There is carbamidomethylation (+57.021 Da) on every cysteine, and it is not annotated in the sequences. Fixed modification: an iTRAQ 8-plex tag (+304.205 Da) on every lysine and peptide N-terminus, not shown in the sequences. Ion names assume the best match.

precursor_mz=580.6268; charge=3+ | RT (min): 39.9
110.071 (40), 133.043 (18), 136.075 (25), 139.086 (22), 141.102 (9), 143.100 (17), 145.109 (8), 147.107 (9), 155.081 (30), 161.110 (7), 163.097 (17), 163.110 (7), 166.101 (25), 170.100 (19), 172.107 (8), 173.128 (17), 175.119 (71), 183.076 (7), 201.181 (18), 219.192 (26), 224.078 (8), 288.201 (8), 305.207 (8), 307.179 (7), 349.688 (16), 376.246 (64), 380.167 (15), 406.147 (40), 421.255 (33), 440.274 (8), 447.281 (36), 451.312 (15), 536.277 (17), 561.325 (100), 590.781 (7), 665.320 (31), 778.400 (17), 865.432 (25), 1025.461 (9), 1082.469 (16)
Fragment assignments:
133.043,imm C(cam)
155.081,int PG
175.119,y1
305.207,intact tag
376.246,b1
421.255,y3
447.281,b2
536.277,y4
561.325,b3
665.320,y5
778.400,y6
865.432,y7
1025.461,y8
Match: AANPGCSLEDFVR
Probability: 0.99
Runners-up: none
Monoisotopic mass: 1738.8615 Da
Mass error: -1.7 ppm
Backbone bonds with an ion: 10 of 12
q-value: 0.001
Order not shown by the fragments: P4-G5, F11-V12

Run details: Digestion: trypsin. The experiment used Q Exactive as its mass spectrometer.